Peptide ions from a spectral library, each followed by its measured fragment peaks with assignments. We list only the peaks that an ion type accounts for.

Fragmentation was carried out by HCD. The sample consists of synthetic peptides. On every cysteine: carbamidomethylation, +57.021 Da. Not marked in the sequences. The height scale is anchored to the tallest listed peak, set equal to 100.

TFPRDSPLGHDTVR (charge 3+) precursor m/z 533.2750
110.071	73	imm. H
120.081	48	imm. F
171.114	11	internal LG
173.128	17	internal TV-CO
175.119	58	y_1
201.123	11	internal TV
221.128	100	a_2
225.098	8	internal HD-CO
249.123	15	b_2
253.092	9	internal HD
314.165	34	y_5^2
342.676	17	y_6^2
375.234	44	y_3
456.220	14	internal PRDS
490.262	64	y_4
612.293	10	b_11^2
617.303	8	b_5
627.324	19	y_5
662.814	8	b_12^2
666.350	14	y_12-H2O^2
666.843	11	y_12-NH3^2
675.351	86	y_12^2
684.342	66	y_6
686.330	12	b_6-H2O
704.336	38	b_6
797.429	16	y_7
886.473	14	a_8
914.477	9	b_8
943.500	8	a_9
971.494	31	b_9
Confidence: 0.99

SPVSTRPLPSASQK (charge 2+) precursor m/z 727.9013
101.071	24	imm. Q
129.102	99	y_1-H2O
130.086	70	y_1-NH3
147.113	100	y_1
157.097	76	a_2
159.076	12	internal SA
167.081	42	b_2-H2O
185.092	93	b_2
216.098	23	internal SQ
238.118	13	internal PSA-H2O
256.128	12	internal PSA
257.161	41	y_2-H2O
258.144	73	y_2-NH3
266.150	15	b_3-H2O
275.173	20	y_2
284.160	31	b_3
345.180	15	y_3-NH3
362.203	57	y_3
419.743	14	b_8^2
433.239	19	y_4
599.311	13	y_6-H2O
611.318	16	b_6-NH3
617.325	58	y_6
628.339	48	b_6
684.383	24	y_13^2
718.902	19	precursor-H2O^2
719.392	32	precursor-NH3^2
810.480	71	a_8
827.461	25	y_8
838.478	88	b_8
994.571	19	a_10
1022.570	36	b_10
1065.603	83	a_11
1084.614	14	y_10
1093.599	54	b_11
1152.636	71	a_12
1162.621	37	b_12-H2O
1171.640	54	y_11
1180.632	63	b_12
1270.702	22	y_12
1280.696	48	a_13
1308.689	31	b_13
Confidence: 0.99

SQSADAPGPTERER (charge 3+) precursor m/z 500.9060
112.087	2	imm. R-NH3
131.082	4	internal SA-CO
155.081	3	internal PG
159.077	7	internal SA
175.119	18	y_1
187.071	3	internal AD
188.102	2	a_2
198.087	3	b_2-H2O
199.071	9	b_2-NH3
216.098	26	b_2
226.119	3	internal APG
258.108	2	internal ADA
274.103	18	internal SAD
285.119	4	b_3-H2O
286.101	2	b_3-NH3
303.129	3	b_3
304.163	3	y_2
345.142	3	internal SADA
385.693	4	y_6-NH3^2
394.207	6	y_6^2
414.202	2	y_7-NH3^2
422.717	9	y_7^2
462.240	2	y_8-H2O^2
462.731	17	y_8-NH3^2
471.243	57	y_8^2
497.756	7	y_9-H2O^2
498.252	7	y_9-NH3^2
506.762	100	y_9^2
555.767	3	y_10-NH3^2
564.276	12	y_10^2
599.794	12	y_11^2
634.307	4	y_12-H2O^2
643.310	52	y_12^2
698.826	9	y_13-NH3^2
770.380	4	y_6-NH3
787.407	2	y_6
827.402	9	y_7-NH3
844.428	5	y_7
924.454	11	y_8-NH3
941.479	7	y_8
Confidence: 0.99